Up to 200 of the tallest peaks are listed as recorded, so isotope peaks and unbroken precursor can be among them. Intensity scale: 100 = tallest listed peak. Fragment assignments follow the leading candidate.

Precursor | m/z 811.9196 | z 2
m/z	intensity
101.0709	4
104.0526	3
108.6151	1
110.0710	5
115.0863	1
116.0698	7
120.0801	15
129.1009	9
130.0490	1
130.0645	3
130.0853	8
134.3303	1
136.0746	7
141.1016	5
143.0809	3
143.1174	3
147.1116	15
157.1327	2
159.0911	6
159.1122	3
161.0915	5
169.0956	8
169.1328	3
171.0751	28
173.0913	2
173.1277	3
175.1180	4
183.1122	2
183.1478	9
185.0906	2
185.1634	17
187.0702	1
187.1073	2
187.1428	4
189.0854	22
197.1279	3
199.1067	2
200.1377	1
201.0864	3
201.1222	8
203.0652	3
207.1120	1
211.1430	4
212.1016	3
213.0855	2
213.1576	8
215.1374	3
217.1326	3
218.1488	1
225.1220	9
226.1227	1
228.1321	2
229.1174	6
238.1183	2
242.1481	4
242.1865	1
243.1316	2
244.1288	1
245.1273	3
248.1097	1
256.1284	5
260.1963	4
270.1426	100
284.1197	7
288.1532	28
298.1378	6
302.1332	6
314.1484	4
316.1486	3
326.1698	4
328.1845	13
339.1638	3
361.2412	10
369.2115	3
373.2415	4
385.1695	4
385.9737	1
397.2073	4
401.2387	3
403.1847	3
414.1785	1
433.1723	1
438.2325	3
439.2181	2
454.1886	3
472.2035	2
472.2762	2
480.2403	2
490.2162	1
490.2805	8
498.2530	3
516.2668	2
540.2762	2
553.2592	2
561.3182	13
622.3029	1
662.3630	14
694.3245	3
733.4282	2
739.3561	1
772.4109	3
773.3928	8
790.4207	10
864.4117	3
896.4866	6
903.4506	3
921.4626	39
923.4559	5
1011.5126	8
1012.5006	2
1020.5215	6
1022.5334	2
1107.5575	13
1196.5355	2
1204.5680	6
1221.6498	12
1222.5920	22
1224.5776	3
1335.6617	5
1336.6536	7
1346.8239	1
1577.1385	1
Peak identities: [(101.0709, "imm(Q)"), (104.0526, "imm(M)"), (129.1009, "y1-H2O"), (130.0853, "y1-NH3"), (147.1116, "y1"), (159.1122, "internal SV-CO"), (161.0915, "a2"), (169.0956, "internal SV-H2O"), (171.0751, "b2-H2O"), (173.0913, "internal TA"), (173.1277, "internal TV-CO"), (183.1122, "internal TV-H2O"), (185.1634, "internal VI-CO"), (187.1073, "internal SV"), (187.1428, "internal TL-CO"), (189.0854, "b2"), (197.1279, "internal TL-H2O"), (201.0864, "internal AE"), (201.1222, "internal TV"), (203.0652, "internal DS"), (213.1576, "internal VI"), (215.1374, "internal TL"), (229.1174, "internal ID"), (260.1963, "y2"), (270.1426, "b3-H2O"), (284.1197, "internal DSV-H2O"), (288.1532, "b3"), (298.1378, "internal IDS-H2O"), (302.1332, "internal DSV"), (316.1486, "internal IDS"), (328.1845, "internal VID"), (361.2412, "y3"), (373.2415, "a4"), (401.2387, "b4"), (433.1723, "internal DSVM"), (472.2762, "y4-H2O"), (490.2805, "y4"), (498.2530, "b5-H2O"), (516.2668, "b5"), (561.3182, "y5"), (662.3630, "y6"), (772.4109, "y7-H2O"), (773.3928, "y7-NH3"), (790.4207, "y7"), (903.4506, "y8-H2O"), (921.4626, "y8"), (1020.5215, "y9"), (1107.5575, "y10"), (1204.5680, "y11-H2O"), (1222.5920, "y11"), (1335.6617, "y12"), (1336.6536, "y12 13C")]
Putative peptide: STVIDSVMQTAETLK
P(correct): 0.99
Modifications: none; Calculated monoisotopic mass: 1621.8233 Da; Mass error: +0.8 ppm; Backbone bonds with an ion: 13 of 14; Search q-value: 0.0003; Neutral mass: 1621.825 Da; Order not fixed by the main ion series: S1-T2

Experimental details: Protease used: trypsin. The mass spectrometer was Q Exactive. Multiply charged fragments may be listed at their singly charged m/z, since the data were charge-deconvoluted.